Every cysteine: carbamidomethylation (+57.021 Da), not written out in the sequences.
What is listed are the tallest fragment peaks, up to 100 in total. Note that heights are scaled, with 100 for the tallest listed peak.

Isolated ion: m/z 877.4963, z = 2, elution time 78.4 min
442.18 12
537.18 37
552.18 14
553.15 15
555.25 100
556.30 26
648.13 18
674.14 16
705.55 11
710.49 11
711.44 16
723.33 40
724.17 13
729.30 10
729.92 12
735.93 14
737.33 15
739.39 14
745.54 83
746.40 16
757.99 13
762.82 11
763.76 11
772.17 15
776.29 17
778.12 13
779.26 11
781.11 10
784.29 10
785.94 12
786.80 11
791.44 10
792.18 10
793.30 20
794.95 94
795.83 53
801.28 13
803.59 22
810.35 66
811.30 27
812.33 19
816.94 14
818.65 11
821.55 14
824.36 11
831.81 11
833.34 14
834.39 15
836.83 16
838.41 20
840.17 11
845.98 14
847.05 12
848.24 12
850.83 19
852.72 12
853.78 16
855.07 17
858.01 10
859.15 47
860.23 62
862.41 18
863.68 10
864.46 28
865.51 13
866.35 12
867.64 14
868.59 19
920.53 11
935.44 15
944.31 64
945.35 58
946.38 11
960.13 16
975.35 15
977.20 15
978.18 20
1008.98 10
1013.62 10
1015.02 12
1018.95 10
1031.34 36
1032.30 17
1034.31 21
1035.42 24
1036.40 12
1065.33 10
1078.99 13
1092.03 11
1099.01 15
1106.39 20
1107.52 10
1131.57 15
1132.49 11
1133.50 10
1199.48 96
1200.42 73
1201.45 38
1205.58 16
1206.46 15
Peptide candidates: {"VIATGLPASPGAAVGQVVF": "90%"}
Modifications: none | Matched intensity: 34% | Bond coverage: 7 of 18 | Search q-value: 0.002 | Observed mass: 1752.978 Da | Termini: one end was not made by the enzyme | Order not shown by the fragments: V1-G5, P7-A8, P10-A12, G15-F19
Peaks accounted for: y6 648.13, y10 944.31, y11 1031.34, y13 1199.48, b5 442.18, b6 555.25, b8 723.33, b9 810.35, b12 1035.42, b13 1106.39, b14 1205.58, b6-H2O 537.18, parent-H2O++ 868.59, b6 M+1 556.30, b8 M+1 724.17, b9 M+1 811.30, y11 M+1 1032.30, b12 M+1 1036.40, b13 M+1 1107.52, y13 M+1 1200.42, b14 M+1 1206.46

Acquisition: For digestion, trypsin was used. MS/MS fragmentation: CID. Fragment masses are of low resolution, good to about 0.5 m/z.